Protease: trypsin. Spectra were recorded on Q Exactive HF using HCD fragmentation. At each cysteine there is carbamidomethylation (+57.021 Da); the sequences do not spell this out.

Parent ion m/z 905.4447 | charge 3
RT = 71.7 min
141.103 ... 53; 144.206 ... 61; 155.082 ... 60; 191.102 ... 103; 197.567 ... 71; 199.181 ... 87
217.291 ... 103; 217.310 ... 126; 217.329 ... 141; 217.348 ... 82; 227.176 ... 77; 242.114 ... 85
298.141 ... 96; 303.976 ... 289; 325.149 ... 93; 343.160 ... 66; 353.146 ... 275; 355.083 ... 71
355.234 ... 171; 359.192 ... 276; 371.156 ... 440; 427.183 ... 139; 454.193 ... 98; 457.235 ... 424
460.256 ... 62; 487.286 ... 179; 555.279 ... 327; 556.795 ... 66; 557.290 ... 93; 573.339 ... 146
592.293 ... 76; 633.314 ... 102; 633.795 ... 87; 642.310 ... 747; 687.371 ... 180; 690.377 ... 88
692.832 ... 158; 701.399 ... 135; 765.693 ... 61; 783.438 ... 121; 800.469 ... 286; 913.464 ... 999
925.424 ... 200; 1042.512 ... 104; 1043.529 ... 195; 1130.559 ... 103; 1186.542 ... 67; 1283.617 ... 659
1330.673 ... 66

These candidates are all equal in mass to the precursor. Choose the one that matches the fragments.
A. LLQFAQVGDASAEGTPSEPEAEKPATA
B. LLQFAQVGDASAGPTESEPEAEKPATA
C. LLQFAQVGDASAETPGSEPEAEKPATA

The answer is C.

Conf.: 99%
Peak labels: y9 = 913.464, y13++ = 642.310, y13 = 1283.617, int(PGSE) = 371.156, y9++ = 457.235, int(PEAEK) = 555.279, b7 = 800.469, y4 = 359.192, y7 = 687.371, y5 = 487.286, b3 = 355.234, y14++ = 692.832, b5 = 573.339, int(EPEA) = 427.183, b6 = 701.399, b7-NH3 = 783.438, y10 = 1042.512, y2 = 191.102, y13-H2O++ = 633.314, int(PEA) = 298.141, y13-NH3++ = 633.795, a2 = 199.181, int(PGS) = 242.114, b2 = 227.176, int(VGDA) = 343.160, b13 = 1330.673, int(LQFA) = 460.256, int(PG) = 155.082